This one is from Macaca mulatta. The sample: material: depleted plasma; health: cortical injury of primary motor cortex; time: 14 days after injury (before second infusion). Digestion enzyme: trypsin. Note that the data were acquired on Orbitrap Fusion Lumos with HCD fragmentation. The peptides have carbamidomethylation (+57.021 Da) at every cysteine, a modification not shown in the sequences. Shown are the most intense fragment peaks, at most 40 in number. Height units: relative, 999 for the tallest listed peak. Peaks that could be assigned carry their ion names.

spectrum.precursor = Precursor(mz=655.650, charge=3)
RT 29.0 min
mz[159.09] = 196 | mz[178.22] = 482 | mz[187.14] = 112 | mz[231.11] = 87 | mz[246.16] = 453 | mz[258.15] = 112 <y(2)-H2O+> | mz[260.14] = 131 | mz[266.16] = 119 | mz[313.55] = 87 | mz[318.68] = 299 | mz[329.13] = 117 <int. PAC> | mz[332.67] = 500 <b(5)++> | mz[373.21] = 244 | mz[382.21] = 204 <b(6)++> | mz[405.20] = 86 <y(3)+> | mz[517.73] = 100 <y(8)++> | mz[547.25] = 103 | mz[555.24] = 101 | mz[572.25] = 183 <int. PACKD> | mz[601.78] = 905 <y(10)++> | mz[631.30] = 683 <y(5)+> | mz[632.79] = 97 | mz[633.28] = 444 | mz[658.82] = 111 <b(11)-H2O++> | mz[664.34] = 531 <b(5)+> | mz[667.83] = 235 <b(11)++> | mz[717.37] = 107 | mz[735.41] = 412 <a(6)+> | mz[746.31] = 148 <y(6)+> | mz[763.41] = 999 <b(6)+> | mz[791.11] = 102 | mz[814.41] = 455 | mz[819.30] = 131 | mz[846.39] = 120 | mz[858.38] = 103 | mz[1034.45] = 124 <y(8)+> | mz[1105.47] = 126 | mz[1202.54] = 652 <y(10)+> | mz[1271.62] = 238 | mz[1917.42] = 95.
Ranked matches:
1. RPCLHVPACKDPEEEK (90%)
Formula: C82H133N25O27S2